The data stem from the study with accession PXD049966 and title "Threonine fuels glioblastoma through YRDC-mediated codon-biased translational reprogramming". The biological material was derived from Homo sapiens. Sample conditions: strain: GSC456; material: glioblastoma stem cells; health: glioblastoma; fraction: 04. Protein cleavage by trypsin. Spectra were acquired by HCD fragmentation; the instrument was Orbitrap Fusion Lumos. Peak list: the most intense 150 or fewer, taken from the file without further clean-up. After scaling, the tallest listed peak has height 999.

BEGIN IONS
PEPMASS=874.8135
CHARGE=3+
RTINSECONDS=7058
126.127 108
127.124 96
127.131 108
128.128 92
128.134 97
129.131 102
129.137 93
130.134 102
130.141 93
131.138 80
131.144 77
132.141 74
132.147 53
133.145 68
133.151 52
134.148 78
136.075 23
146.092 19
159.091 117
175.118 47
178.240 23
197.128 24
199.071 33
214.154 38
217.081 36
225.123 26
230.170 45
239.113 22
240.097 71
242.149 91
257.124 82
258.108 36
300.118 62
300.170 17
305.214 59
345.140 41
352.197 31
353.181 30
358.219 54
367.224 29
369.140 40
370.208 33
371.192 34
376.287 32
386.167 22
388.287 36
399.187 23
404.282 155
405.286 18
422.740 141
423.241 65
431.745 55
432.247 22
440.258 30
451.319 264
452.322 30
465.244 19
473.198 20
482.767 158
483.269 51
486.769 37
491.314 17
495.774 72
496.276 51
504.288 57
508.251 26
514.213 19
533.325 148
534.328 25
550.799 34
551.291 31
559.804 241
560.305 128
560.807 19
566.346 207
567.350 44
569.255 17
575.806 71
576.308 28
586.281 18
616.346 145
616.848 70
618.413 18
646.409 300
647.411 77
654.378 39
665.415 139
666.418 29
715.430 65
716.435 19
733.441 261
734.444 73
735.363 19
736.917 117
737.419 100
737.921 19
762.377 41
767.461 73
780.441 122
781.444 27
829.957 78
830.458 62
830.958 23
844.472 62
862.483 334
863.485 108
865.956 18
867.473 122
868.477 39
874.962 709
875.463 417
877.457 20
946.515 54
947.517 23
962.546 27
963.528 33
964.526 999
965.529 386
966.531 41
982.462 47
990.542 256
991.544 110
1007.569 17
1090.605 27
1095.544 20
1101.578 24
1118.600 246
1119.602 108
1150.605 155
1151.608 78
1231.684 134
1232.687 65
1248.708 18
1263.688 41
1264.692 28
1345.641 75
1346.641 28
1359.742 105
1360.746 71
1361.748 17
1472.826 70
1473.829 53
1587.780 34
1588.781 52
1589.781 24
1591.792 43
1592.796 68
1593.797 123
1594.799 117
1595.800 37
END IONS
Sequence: [TMTpro]-VELSEQQLQLWPSDVDK[TMTpro]
Confidence in the match: confident, 99%
Formula: C105[13C]14H190N24[15N]4O37 | Calculated mass: 2621.4198 Da | Precursor mass error: -0.4 ppm | Explained intensity: 66% | Cleavages seen: 16 of 16 | From protein: 2',3'-cyclic-nucleotide 3'-phosphodiesterase (CNP, P09543) | Measured neutral mass: 2621.419 Da | Residues the ladder does not order: none
Explained peaks: 964.526 y6; 965.529 y6 13C; 862.483 b5; 646.409 b3; 451.319 y1; 733.441 b4; 990.542 b6; 1118.600 b7; 566.346 y2; 482.767 y6++; 404.282 b1; 1150.605 y7; 533.325 b2; 665.415 y3; 1231.684 b8; 867.473 y5; 780.441 y4; 159.091 Imm-W; 991.544 b6 13C; 1119.602 b7 13C; 863.485 b5 13C; 127.131 reporter ion; 126.127 reporter ion; 1359.742 b9; 129.131 reporter ion; 130.134 reporter ion; 128.134 reporter ion; 127.124 reporter ion; 130.141 reporter ion; 129.137 reporter ion; 128.128 reporter ion; 242.149 internal-QL; 257.124 internal-QQ; 131.138 reporter ion; 134.148 reporter ion; 1151.608 y7 13C; 647.411 b3 13C; 131.144 reporter ion; 132.141 reporter ion; 734.444 b4 13C; 240.097 internal-EQ-H2O; 575.806 y7++; 1360.746 b9 13C; 1472.826 b10; 133.145 reporter ion; 1232.687 b8 13C; 715.430 b4-H2O; 300.118 internal-PSD; 844.472 b5-H2O; 305.214 cleaved tag; 946.515 y6-H2O; 132.147 reporter ion; 1473.829 b10 13C; 133.151 reporter ion; 483.269 y6++ 13C; 567.350 y2 13C; 1263.688 y8; 966.531 y6 13C2; 345.140 internal-SEQ; 868.477 y5 13C; 214.154 internal-QL-CO; 258.108 internal-EQ; 217.081 internal-SE; 370.208 internal-QQL; 199.071 internal-SE-H2O; 376.287 a1; 452.322 y1 13C; 666.418 y3 13C; 576.308 y7++ 13C; 1264.692 y8 13C; 1090.605 a7; 781.444 y4 13C; 962.546 a6; 534.328 b2 13C; 1101.578 b7-NH3; 399.187 internal-PSDV; 947.517 y6-H2O 13C; 386.167 internal-EQQ; 473.198 internal-SEQQ; 716.435 b4-H2O 13C; 514.213 internal-PSDVD; 618.413 a3; 405.286 b1 13C; 1361.748 b9 13C2; 300.170 internal-LW